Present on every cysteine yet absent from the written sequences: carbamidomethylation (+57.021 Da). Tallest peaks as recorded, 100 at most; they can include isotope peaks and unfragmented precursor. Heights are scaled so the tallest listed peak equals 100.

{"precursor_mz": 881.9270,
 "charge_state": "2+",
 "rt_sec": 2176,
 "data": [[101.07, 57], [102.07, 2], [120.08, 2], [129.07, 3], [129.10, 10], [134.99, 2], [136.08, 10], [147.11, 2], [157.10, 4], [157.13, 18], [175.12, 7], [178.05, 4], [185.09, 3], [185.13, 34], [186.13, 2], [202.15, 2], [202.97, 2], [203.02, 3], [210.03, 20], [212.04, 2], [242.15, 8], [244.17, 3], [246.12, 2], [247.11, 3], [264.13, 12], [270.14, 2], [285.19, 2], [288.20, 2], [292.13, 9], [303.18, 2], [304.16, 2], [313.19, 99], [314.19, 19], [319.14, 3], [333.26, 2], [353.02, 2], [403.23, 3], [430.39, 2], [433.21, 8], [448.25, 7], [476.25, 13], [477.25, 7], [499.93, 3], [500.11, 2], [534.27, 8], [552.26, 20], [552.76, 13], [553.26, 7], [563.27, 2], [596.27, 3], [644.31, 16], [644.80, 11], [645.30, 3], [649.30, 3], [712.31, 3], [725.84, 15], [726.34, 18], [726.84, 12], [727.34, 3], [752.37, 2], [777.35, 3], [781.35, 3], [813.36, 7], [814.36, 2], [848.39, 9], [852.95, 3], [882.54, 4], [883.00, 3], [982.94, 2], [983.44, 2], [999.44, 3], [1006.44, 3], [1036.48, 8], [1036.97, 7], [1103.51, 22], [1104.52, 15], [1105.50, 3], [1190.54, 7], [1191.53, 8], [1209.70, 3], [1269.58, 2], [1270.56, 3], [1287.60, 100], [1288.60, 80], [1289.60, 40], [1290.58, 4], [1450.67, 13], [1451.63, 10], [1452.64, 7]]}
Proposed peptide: ALQYPSPSAAQDMVER, 99%
Modifications: none
Chemical formula: C75H119N21O26S
Precursor mass error: +2.2 ppm
Bonds covered: 13 of 15
Protein match: Breast cancer anti-estrogen resistance protein 1 (BCAR1, P56945)
Residues whose order the peaks leave open: A1-L2, S8-A9
Marked peaks: 101.07 = imm(Q) | 102.07 = imm(Q) isotope | 136.08 = imm(Y) | 157.10 = internal PS-CO | 157.13 = a2 | 175.12 = y1 | 185.09 = internal PS | 185.13 = b2 | 186.13 = b2 isotope | 242.15 = internal LQ | 264.13 = internal QY-CO | 285.19 = a3 | 292.13 = internal QY | 304.16 = y2 | 313.19 = b3 | 314.19 = b3 isotope | 403.23 = y3 | 448.25 = a4 | 476.25 = b4 | 477.25 = b4 isotope | 534.27 = y4 | 552.26 = y10++ | 552.76 = y10++ isotope | 553.26 = y10++ 2nd isotope | 644.31 = y12++ | 644.80 = y12++ isotope | 645.30 = y12++ 2nd isotope | 649.30 = y5 | 725.84 = y13++ | 726.34 = y13++ isotope | 726.84 = y13++ 2nd isotope | 727.34 = y13++ 3rd isotope | 777.35 = y6 | 781.35 = y14-NH3++ | 848.39 = y7 | 1006.44 = y9 | 1103.51 = y10 | 1104.52 = y10 isotope | 1190.54 = y11 | 1191.53 = y11 isotope | 1269.58 = y12-H2O | 1270.56 = y12-NH3 | 1287.60 = y12 | 1288.60 = y12 isotope | 1289.60 = y12 2nd isotope | 1450.67 = y13

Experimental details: The sample is from Homo sapiens. Recorded for this sample: strain: HUVEC; material: endothelial cell lysate immunoprecipitate; genotype: p130Cas 15F mutant overexpression; treatment: VEGF; time: 10 min; extract: p130Cas IP; method: nanoLC-MS/MS Q Exactive, label-free DDA. Fragmented using HCD.